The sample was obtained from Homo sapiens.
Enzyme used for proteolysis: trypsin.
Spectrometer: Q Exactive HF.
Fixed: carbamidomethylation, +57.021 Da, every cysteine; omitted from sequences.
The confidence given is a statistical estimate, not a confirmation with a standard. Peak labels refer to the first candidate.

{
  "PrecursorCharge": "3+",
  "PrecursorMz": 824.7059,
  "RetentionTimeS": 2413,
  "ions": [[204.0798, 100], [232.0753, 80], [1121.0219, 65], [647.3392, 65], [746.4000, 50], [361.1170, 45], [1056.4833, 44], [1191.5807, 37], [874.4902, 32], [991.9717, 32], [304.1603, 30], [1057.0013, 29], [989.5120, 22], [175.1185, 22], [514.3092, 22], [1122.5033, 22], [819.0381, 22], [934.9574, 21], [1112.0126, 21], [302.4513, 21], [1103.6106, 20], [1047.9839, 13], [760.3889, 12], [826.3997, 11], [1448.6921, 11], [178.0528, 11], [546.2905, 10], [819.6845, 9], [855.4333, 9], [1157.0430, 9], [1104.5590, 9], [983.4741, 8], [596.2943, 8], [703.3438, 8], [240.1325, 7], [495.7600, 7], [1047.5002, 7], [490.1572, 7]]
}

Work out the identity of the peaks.
175.12 [y1 +R] | 304.16 [y2 +E] | 546.29 [y4 +LE] | 647.34 [y5 +T] | 746.40 [y6 +V] | 874.49 [y7 +K] | 989.51 [y8 +D] | 1104.56 [y9 +D] | 1191.58 [y10 +S] | 596.29 [y10++] | 934.96 [y15++] | 991.97 [y16++ +N] | 1056.48 [y17++ +E] | 1121.02 [y18++ +E] | 232.08 [b2 +CA] | 361.12 [b3 +E] | 490.16 [b4 +E] | 983.47 [y16-NH3++] | 1047.50 [y17-H2O++] | 1047.98 [y17-NH3++] | 1112.01 [y18-H2O++] | 204.08 [a2] | 819.04 [precursor-NH3+++]

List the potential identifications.
* CAEENCFIQ(deam)KSDDKVTLEER - 90%